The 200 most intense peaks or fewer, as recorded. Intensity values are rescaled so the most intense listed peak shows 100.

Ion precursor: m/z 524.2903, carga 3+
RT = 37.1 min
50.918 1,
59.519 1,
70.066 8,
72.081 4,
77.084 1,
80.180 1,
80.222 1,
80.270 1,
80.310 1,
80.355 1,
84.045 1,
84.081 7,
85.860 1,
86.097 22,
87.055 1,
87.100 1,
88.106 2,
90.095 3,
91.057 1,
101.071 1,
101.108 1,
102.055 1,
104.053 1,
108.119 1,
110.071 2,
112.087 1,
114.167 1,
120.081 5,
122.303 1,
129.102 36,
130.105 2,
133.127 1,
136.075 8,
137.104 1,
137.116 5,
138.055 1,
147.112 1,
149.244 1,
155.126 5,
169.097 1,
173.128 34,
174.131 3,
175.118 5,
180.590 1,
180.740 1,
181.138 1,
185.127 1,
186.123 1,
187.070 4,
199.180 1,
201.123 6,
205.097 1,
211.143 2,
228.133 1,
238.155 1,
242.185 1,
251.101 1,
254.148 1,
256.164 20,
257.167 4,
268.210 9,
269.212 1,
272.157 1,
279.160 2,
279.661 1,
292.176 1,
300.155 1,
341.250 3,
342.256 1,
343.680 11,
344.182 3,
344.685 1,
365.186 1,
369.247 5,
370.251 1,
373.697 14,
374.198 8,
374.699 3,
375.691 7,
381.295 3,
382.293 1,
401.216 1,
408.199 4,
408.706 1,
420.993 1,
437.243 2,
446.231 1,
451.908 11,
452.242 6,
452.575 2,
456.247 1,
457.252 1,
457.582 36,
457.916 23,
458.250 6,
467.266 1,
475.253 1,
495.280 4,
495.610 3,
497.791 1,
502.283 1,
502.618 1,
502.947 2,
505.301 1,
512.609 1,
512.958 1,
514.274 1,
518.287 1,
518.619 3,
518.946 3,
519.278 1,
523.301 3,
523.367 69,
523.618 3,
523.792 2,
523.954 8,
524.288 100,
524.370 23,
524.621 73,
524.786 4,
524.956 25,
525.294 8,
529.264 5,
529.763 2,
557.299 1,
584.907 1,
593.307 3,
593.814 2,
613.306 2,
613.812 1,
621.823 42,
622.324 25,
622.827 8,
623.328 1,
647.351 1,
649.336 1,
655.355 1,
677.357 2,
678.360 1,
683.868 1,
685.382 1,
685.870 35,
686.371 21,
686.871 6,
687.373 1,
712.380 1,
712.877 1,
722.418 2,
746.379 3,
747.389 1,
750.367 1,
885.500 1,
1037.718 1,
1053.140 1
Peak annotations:
y1 +R 175.118
y3 +PE 401.216
y4(2+) +R 279.160
y5(2+) +Q(deam) 343.680
y6(2+) +E 408.199
y8(2+) +LE 529.264
y9(2+) +K 593.307
y10(2+) +G 621.823
y11(2+) +K 685.870
y11(3+) 457.582
y12(3+) +I 495.280
b2 +SI 201.123
b8 885.500
y10-NH3(2+) 613.306
y11-NH3(2+) 677.357
a2 173.128
precursor-H2O(3+) 518.287
precursor(3+) 524.288
int KG 186.123
int IK 242.185
immonium P 70.066
immonium E-H2O 84.045
immonium K-NH3 84.081
immonium L/I 86.097
immonium K 101.108
immonium E 102.055
immonium R-NH3 112.087
immonium L/I isotope 87.100
a2 isotope 174.131
y4(2+) isotope 279.661
y5(2+) isotope 344.182
y5(2+) 2nd isotope 344.685
y11(3+) isotope 457.916
y11(3+) 2nd isotope 458.250
y12(3+) isotope 495.610
precursor(3+) isotope 524.621
precursor(3+) 2nd isotope 524.956
precursor(3+) 3rd isotope 525.294
y8(2+) isotope 529.763
y9(2+) isotope 593.814
y10-NH3(2+) isotope 613.812
y10(2+) isotope 622.324
y10(2+) 2nd isotope 622.827
y10(2+) 3rd isotope 623.328
y11(2+) isotope 686.371
y11(2+) 2nd isotope 686.871
y11(2+) 3rd isotope 687.373
Peptide candidates: {"SIKGKLEEQ(deam)RPER": "99%"}
Chemical formula: C66H115N21O23 | Precursor mass error: +1.0 ppm | Explained intensity: 61% | Backbone bonds with an ion: 10 of 12 | Species: Homo sapiens | Stretches of unproven order: L6-E7, P11-E12

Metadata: Origin (species): Homo sapiens. Sample details: strain: U2OS; material: cells; method: SILAC labelling, Q Exactive. The protease here was trypsin. The fragmentation method was HCD.